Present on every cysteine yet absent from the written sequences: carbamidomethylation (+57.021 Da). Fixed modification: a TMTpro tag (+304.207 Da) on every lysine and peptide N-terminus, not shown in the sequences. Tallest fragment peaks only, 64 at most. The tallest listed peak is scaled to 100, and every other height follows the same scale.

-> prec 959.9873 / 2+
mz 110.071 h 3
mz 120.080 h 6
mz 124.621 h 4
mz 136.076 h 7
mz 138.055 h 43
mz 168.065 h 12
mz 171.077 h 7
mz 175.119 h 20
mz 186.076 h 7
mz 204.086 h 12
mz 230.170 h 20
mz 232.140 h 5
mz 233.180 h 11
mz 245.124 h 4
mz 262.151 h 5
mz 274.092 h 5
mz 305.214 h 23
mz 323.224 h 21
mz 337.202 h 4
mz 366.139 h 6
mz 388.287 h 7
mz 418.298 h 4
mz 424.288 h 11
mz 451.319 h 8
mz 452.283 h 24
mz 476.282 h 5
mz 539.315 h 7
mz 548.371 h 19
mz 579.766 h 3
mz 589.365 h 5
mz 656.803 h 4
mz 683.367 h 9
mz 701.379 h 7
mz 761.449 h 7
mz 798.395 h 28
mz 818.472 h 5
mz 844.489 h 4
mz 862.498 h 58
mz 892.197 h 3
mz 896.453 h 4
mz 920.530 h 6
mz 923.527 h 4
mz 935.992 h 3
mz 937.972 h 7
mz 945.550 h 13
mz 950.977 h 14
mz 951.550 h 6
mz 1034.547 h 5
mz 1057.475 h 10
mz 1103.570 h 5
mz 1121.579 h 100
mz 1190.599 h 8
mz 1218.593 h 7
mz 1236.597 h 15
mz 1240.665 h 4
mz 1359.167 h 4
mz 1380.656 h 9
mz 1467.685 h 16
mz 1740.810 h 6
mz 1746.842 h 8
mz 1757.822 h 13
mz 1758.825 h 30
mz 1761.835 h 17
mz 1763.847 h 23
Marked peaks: y1 +R (175.119) | y2 +S (262.151) | y4 +TI (476.282) | y5 +L (589.365) | y7 +AT (761.449) | y8 +T (862.498) | y10 +GN[Deamidated] (1034.547) | y11 +S (1121.579) | y12 +N[Deamidated] (1236.597) | y14 +GS (1380.656) | y15 +S (1467.685) | b1 +F (452.283) | b2 +S (539.315) | b4 +GS (683.367) | b5 +N[Deamidated] (798.395) | b8 +SGN[Deamidated] (1057.475) | y2-NH3 (245.124) | y8-H2O (844.489) | y11-H2O (1103.570) | y12-H2O (1218.593) | a1 (424.288) | p-H2O++ (950.977) | imm. F (120.080) | intact tag (305.214)
Rank 1: FSGSN[Deamidated]SGN[Deamidated]TATLTISR - 99%
Mods: deamidation on N5 and deamidation on N8
Calculated monoisotopic mass: 1917.9604 Da
Explained intensity: 51%
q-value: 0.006
Order not fixed by the main ion series: G3-S4, G7-N8, A10-T11, T13-I14

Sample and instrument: This sample is of Homo sapiens origin. Enzymatic digestion was performed using trypsin. The instrument was Orbitrap Exploris 480, and the fragmentation method was HCD.